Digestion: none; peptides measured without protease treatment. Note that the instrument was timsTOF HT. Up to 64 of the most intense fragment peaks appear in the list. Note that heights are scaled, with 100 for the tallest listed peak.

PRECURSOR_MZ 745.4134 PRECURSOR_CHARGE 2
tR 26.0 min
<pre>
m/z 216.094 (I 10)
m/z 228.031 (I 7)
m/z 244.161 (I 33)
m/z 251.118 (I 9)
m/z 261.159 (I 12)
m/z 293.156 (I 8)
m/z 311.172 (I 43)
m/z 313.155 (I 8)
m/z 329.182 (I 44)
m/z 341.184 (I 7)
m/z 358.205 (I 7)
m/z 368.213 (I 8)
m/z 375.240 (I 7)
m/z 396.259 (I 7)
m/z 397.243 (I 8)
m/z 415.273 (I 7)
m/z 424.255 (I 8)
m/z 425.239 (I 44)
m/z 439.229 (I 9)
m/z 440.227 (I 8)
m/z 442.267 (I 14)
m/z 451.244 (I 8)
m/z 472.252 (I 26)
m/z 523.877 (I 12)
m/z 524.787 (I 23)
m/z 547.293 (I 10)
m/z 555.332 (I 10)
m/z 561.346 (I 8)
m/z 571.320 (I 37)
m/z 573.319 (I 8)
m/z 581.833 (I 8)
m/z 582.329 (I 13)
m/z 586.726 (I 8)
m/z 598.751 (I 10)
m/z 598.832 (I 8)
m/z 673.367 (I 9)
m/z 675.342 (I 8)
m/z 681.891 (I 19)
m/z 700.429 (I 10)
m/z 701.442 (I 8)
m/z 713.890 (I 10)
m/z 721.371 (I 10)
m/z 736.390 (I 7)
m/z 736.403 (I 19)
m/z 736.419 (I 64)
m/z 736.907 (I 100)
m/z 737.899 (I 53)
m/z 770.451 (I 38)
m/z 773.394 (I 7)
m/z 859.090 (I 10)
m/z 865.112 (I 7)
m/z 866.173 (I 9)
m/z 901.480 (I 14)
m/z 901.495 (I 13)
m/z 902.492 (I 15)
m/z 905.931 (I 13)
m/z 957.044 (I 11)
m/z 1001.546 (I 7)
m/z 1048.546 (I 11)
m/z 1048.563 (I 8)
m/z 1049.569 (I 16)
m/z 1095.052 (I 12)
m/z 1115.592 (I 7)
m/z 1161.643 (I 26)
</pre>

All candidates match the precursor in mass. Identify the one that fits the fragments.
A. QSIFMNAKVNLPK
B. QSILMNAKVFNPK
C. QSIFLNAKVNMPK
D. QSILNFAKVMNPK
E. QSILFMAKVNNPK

Option E. Match counts for b and y ions: 5 for A, 8 for B, 7 for C, 9 for D and 13 for E.

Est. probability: 99%
Fragment assignments: 216.094: b2; 244.161: y2; 261.159: int LF; 311.172: b3-H2O; 329.182: b3; 341.184: y3-NH3; 358.205: y3; 424.255: b4-H2O; 425.239: b4-NH3; 442.267: b4; 451.244: y8++; 472.252: y4; 524.787: y9++; 571.320: y5; 736.403: prec-H2O++; 736.907: prec-NH3++; 770.451: y7; 773.394: b7-H2O; 901.495: y8; 902.492: b8-NH3; 1001.546: b9-NH3; 1048.563: y9; 1115.592: b10-NH3; 1161.643: y10